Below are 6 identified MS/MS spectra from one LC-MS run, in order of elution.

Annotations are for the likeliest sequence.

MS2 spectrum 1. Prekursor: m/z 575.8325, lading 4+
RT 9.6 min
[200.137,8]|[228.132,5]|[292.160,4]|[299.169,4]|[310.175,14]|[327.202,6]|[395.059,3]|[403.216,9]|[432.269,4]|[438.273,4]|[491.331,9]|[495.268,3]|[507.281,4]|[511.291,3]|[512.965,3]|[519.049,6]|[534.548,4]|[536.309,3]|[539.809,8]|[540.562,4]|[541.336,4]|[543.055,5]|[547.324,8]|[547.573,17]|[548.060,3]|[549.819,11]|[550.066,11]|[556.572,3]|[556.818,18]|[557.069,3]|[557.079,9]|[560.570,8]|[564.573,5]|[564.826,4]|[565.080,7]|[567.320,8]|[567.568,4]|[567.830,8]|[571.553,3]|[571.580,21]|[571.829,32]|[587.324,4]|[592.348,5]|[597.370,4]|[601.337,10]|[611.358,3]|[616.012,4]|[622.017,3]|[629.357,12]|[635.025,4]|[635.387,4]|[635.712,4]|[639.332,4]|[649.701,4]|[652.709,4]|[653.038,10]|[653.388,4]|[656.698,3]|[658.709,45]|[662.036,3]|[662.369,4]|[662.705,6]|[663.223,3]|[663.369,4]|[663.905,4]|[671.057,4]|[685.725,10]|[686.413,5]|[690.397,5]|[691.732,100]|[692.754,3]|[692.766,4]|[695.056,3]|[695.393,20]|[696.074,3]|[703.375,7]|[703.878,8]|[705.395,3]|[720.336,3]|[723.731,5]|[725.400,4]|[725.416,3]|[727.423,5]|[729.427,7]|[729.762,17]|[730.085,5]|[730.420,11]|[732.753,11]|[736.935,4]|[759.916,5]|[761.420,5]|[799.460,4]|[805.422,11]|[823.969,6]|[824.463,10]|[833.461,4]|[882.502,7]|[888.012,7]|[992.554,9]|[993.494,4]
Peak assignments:
| m/z | ion |
|---|---|
| 200.14 | a2 |
| 228.13 | b2 |
| 299.17 | internal VAQ |
| 310.18 | y2 |
| 327.20 | b3 |
| 403.22 | y6 2+ |
| 438.27 | y3 |
| 519.05 | y18 4+ |
| 547.32 | y19 4+ |
| 547.57 | y19 4+ isotope |
| 571.58 | parent-NH3 4+ |
| 571.83 | parent-NH3 4+ isotope |
| 592.35 | y15 3+ |
| 601.34 | y4 |
| 635.03 | y16 3+ |
| 658.71 | y17 3+ |
| 691.73 | y18 3+ |
| 703.38 | y12 2+ |
| 703.88 | y12 2+ isotope |
| 729.43 | y19 3+ |
| 729.76 | y19 3+ isotope |
| 759.92 | y13 2+ |
| 805.42 | y6 |
| 823.97 | y14 2+ |
| 888.01 | y15 2+ |
Sequence: NLVAQKKLGKKTGEGFYKYK [very high, 99%]
Modifications: none
Precursor error: -1.9 ppm
Protein match: Hydroxyacyl-coenzyme A dehydrogenase, mitochondrial (Hadh, Q61425)
Location: 295-314

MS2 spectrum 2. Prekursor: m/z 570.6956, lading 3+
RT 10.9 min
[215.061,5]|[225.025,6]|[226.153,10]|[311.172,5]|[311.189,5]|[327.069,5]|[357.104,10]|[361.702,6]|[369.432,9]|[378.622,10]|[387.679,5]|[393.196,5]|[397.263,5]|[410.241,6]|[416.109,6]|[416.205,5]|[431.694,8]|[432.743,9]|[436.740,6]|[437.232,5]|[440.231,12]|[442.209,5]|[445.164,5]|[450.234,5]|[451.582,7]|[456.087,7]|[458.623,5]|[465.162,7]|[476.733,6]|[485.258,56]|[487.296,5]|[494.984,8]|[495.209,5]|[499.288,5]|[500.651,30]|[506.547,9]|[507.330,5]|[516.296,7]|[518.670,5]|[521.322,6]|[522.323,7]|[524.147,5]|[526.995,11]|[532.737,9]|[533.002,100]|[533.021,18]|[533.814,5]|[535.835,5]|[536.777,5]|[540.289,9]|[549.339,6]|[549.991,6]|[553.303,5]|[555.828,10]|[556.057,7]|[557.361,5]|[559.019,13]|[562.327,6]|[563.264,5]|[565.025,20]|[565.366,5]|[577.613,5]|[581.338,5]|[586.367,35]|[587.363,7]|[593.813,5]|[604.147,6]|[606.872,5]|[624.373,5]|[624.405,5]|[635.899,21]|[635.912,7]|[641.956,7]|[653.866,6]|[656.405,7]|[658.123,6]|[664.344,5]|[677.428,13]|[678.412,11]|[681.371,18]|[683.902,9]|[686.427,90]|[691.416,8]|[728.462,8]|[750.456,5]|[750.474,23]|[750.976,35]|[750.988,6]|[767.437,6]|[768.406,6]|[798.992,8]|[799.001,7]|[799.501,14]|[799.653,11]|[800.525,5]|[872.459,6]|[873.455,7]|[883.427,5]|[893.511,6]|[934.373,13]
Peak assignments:
| m/z | ion |
|---|---|
| 500.65 | y13 3+ |
| 507.33 | y8 2+ |
| 522.32 | b5-NH3 |
| 533.00 | y14 3+ |
| 535.84 | y9 2+ |
| 565.03 | parent-NH3 3+ |
| 586.37 | y10 2+ |
| 635.90 | y11 2+ |
| 677.43 | y12-H2O 2+ |
| 686.43 | y12 2+ |
| 750.47 | y13 2+ |
| 750.98 | y13 2+ isotope |
| 799.00 | y14 2+ |
| 799.50 | y14 2+ isotope |
Sequence: LPKTVTGKIERAKLR [very high, 99%]
Modifications: none
Precursor error: -1.5 ppm
Protein match: Acyl-coenzyme A synthetase ACSM2, mitochondrial (Acsm2, Q8K0L3)
Location: 551-565

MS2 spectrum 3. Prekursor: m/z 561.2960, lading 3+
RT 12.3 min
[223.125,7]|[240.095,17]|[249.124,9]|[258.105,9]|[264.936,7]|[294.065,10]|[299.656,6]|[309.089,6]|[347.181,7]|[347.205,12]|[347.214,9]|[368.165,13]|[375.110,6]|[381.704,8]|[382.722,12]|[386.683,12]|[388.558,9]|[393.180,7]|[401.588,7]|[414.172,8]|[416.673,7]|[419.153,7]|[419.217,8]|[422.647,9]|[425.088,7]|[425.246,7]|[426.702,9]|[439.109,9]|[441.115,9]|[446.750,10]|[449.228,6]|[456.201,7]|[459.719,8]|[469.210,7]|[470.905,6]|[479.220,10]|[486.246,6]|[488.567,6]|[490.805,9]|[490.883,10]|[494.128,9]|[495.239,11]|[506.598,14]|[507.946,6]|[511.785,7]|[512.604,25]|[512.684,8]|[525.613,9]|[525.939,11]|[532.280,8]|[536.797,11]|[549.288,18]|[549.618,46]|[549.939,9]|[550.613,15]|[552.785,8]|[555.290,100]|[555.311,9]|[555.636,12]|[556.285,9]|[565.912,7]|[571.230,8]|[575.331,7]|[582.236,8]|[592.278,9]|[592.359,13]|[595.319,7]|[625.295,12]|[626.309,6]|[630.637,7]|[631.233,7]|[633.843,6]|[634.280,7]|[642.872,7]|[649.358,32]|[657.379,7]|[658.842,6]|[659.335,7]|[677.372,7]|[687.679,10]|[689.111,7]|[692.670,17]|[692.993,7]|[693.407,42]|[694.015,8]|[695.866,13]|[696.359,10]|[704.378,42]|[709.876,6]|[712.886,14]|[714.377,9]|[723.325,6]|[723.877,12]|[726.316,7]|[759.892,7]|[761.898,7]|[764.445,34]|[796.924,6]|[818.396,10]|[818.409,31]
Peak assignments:
| m/z | ion |
|---|---|
| 240.10 | b2-H2O |
| 249.12 | b4-NH3 2+ |
| 258.11 | b2 |
| 347.21 | y6 2+ |
| 382.72 | y7 2+ |
| 386.68 | b6-H2O 2+ |
| 446.75 | y8 2+ |
| 459.72 | b7 2+ |
| 495.24 | b8 2+ |
| 555.29 | parent-H2O 3+ |
| 575.33 | y5-NH3 |
| 592.36 | y5 |
| 625.30 | b5-H2O |
| 659.34 | b11 2+ |
| 693.41 | y6 |
| 704.38 | y12-NH3 2+ |
| 712.89 | y12 2+ |
| 714.38 | b12-H2O 2+ |
| 764.45 | y7 |
| 796.92 | b13 2+ |
Sequence: EQQKEFQATARKFA [very high, 99%]
Modifications: none
Precursor error: +4.6 ppm
Protein match: Medium-chain specific acyl-CoA dehydrogenase, mitochondrial (Acadm, P45952)
Location: 43-56

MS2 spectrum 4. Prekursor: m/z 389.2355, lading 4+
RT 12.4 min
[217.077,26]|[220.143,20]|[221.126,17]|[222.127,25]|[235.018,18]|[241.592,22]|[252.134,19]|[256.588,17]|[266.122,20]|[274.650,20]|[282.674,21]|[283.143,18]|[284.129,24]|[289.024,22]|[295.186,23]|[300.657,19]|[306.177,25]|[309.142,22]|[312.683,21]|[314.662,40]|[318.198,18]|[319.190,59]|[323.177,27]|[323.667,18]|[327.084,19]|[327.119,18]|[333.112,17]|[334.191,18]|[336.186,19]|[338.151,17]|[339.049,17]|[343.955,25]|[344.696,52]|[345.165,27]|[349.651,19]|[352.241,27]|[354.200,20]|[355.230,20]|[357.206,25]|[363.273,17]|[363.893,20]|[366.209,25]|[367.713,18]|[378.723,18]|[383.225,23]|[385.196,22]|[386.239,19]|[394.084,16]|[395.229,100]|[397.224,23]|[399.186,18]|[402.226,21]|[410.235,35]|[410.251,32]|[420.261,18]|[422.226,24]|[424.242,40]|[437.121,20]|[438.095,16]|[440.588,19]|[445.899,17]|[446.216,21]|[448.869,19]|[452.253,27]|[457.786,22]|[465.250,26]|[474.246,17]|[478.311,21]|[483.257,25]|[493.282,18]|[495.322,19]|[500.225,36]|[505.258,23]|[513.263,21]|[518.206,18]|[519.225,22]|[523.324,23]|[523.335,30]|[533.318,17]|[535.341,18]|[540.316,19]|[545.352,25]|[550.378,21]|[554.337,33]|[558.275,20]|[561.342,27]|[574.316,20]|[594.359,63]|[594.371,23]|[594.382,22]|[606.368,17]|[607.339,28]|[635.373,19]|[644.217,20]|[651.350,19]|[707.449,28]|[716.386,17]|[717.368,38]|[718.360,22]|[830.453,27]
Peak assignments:
| m/z | ion |
|---|---|
| 319.19 | b3-H2O |
| 323.18 | b6-H2O 2+ |
| 323.67 | b6-NH3 2+ |
| 363.89 | y10 3+ |
| 383.23 | internal PTAI |
| 395.23 | y3 |
| 424.24 | b8 2+ |
| 523.32 | y4 |
| 594.36 | y5 |
| 707.45 | y6 |
| 716.39 | b7-H2O |
| 717.37 | b7-NH3 |
| 830.45 | b8-NH3 |
Sequence: AKHQPTAIIAKTFK [high, 90%]
Modifications: none
Precursor error: +2.5 ppm
Protein match: Transketolase (Tkt, P40142)
Location: 231-244

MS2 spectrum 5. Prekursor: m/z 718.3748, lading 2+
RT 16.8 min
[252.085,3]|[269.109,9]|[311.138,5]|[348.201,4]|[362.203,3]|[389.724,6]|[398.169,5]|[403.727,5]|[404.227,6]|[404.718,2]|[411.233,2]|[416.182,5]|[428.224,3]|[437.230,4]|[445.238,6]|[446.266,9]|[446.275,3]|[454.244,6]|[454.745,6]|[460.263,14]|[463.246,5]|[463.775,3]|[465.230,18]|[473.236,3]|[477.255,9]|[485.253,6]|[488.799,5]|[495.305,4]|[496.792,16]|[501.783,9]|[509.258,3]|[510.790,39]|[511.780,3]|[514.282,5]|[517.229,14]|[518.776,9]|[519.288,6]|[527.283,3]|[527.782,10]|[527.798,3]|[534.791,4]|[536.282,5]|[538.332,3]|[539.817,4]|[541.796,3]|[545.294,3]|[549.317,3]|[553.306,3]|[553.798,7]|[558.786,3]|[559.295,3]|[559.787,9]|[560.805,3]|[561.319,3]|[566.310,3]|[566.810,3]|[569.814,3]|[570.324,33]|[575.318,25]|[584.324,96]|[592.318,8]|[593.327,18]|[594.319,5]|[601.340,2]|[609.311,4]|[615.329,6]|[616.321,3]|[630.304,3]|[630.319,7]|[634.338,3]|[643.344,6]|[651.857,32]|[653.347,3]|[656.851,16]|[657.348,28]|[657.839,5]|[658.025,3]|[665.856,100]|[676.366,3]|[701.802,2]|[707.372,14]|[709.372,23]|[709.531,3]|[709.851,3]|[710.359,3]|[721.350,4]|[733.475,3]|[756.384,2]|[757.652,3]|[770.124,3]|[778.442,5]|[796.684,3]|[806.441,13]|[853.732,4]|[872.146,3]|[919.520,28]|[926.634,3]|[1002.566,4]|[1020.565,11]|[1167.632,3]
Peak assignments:
| m/z | ion |
|---|---|
| 269.11 | y2 |
| 311.14 | internal FY |
| 398.17 | y3-H2O |
| 403.73 | b7 2+ |
| 416.18 | y3 |
| 437.23 | internal GNHK |
| 460.26 | b8 2+ |
| 465.23 | b4 |
| 477.26 | y8-H2O 2+ |
| 501.78 | b9-H2O 2+ |
| 510.79 | b9 2+ |
| 517.23 | y4 |
| 575.32 | b5-H2O |
| 584.32 | b10 2+ |
| 593.33 | b5 |
| 630.32 | y5 |
| 656.85 | b11-H2O 2+ |
| 657.35 | b11-NH3 2+ |
| 665.86 | b11 2+ |
| 707.37 | b6 |
| 709.37 | parent-H2O 2+ |
| 709.85 | parent-NH3 2+ |
| 710.36 | parent-NH3 2+ isotope |
| 778.44 | a7 |
| 806.44 | b7 |
| 919.52 | b8 |
| 1002.57 | b9-H2O |
| 1020.57 | b9 |
| 1167.63 | b10 |
Sequence: RGNHKNVLTFYS [very high, 99%]
Modifications: none
Precursor error: -1.2 ppm
Protein match: Solute carrier family 12 member 1 (Slc12a1, P55014)
Location: 1084-1095

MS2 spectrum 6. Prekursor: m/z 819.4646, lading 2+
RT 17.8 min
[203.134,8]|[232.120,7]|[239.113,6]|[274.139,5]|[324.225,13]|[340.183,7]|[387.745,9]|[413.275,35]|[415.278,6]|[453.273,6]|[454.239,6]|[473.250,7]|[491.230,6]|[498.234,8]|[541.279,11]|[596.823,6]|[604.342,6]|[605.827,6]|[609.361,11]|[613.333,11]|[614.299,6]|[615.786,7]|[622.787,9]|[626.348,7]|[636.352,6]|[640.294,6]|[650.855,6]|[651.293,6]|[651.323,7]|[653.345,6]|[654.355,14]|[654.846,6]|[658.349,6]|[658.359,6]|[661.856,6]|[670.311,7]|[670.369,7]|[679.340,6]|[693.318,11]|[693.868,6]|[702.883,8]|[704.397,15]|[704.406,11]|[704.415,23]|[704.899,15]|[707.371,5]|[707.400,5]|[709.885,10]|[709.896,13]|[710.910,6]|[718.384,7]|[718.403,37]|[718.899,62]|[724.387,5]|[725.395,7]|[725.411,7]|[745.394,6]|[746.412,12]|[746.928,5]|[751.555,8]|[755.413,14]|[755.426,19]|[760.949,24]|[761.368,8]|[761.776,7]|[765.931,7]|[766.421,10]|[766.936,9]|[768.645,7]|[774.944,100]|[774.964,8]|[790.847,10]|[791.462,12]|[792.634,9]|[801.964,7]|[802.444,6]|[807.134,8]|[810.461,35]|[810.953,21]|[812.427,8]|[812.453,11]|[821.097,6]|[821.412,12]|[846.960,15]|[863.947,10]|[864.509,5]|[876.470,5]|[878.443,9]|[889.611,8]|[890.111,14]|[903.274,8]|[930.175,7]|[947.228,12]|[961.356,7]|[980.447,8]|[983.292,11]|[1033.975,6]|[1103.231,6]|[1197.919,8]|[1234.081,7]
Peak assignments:
| m/z | ion |
|---|---|
| 324.23 | internal PIL |
| 340.18 | internal EPI |
| 413.28 | y4 |
| 453.27 | internal EPIL |
| 454.24 | b4 |
| 541.28 | b5 |
| 613.33 | b11 2+ |
| 636.35 | y12 2+ |
| 653.35 | b12-NH3 2+ |
| 654.36 | b6 |
| 661.86 | b12 2+ |
| 709.89 | b13-NH3 2+ |
| 718.40 | b13 2+ |
| 718.90 | b13 2+ isotope |
| 746.41 | y14-H2O 2+ |
| 755.41 | y14 2+ |
| 765.93 | b14-H2O 2+ |
| 766.42 | b14-NH3 2+ |
| 774.94 | b14 2+ |
| 810.46 | parent-H2O 2+ |
| 810.95 | parent-NH3 2+ |
| 864.51 | b8-NH3 |
Sequence: KHTSSLKVTNEPILA [very high, 99%]
Modifications: none
Precursor error: -0.1 ppm
Protein match: Delta-1-pyrroline-5-carboxylate dehydrogenase, mitochondrial (Aldh4a1, Q8CHT0)
Location: 24-38

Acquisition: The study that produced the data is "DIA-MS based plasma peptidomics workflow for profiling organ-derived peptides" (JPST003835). Sample source (organism): Mus musculus. Recorded for this sample: material: kidney; extract: endogenous peptide extract. The experiment did not involve protease digestion of the sample. Recorded on timsTOF HT.